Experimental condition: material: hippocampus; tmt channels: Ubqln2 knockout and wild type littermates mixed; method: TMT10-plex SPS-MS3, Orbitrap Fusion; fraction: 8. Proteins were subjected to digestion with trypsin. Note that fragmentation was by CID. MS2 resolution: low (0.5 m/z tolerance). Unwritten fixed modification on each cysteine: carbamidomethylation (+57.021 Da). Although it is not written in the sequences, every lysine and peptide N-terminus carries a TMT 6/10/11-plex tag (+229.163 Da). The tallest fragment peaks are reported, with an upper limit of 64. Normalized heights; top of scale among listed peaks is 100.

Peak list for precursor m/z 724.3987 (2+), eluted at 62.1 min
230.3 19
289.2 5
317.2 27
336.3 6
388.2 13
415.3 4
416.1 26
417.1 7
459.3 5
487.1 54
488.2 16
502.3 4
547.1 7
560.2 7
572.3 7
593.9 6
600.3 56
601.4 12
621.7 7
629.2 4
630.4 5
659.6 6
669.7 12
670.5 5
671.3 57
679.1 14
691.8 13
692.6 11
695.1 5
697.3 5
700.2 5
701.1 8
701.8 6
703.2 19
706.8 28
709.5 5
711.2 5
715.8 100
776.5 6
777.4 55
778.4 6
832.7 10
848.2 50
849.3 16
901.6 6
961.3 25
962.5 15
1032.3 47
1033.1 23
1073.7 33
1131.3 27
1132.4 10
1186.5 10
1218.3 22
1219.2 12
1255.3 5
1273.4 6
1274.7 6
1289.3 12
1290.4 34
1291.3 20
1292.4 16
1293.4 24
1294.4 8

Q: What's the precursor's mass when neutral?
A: 1446.783 Da, calculated as (m/z − 1.00728) × 2.

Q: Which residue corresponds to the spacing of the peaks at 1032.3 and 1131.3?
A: That is a gap of 99.0, so it matches valine (V) (residue mass 99.1).

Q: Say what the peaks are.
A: 560.2 = y5, 777.4 = y7 +GC, 848.2 = y8 +A, 961.3 = y9 +L, 1032.3 = y10 +A, 1131.3 = y11 +V, 317.2 = b1 +S, 416.1 = b2 +V, 487.1 = b3 +A, 600.3 = b4 +L, 671.3 = b5 +A, 1073.7 = b9, 1186.5 = b10 +L, 1273.4 = b11 +S, 703.2 = y6-NH3, 289.2 = a1, 388.2 = a2, 459.3 = a3, 572.3 = a4, 700.2 = a6, 417.1 = b2 M+1, 488.2 = b3 M+1, 601.4 = b4 M+1, 778.4 = y7 M+1, 849.3 = y8 M+1, 1033.1 = y10 M+1, 1132.4 = y11 M+1

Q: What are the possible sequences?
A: SVALAGCGQLSR [0.99]

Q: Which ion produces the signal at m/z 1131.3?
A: The signal at m/z 1131.3 corresponds to y11, namely the last 11 residues (VALAGCGQLSR), charge 1+.